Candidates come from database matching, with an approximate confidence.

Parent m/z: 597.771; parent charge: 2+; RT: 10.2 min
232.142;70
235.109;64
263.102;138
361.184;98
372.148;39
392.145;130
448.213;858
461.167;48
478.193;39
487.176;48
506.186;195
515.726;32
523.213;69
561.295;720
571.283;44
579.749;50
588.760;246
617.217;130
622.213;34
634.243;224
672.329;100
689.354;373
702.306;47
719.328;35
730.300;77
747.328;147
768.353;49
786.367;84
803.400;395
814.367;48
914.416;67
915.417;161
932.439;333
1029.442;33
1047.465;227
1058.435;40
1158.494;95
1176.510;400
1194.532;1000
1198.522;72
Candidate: FDENQISEGR (99%)
Chemical formula: C49H75N15O20; Calculated mass: 1193.5313 Da; Bond coverage: 8 of 9; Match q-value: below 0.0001; Neutral mass: 1193.527 Da; Order taken from the database: G9-R10
Ions assigned: 232.14 y2, 235.11 a2, 263.10 b2, 361.18 y3, 372.15 int. ENQ, 392.15 b3, 448.21 y4, 478.19 a4, 487.18 int. DENQ, 506.19 b4, 515.73 y9-NH3++, 561.30 y5, 588.76 p-H2O++, 617.22 b5-NH3, 634.24 b5, 672.33 y6-NH3, 689.35 y6, 719.33 a6, 730.30 b6-NH3, 747.33 b6, 786.37 y7-NH3, 803.40 y7, 914.42 y8-H2O, 915.42 y8-NH3, 932.44 y8, 1029.44 y9-H2O, 1047.47 y9, 1194.53 p

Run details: The analysed material came from Akkermansia muciniphila ATCC BAA-835. Enzymatic digestion was performed using trypsin. The data come from timsTOF Pro.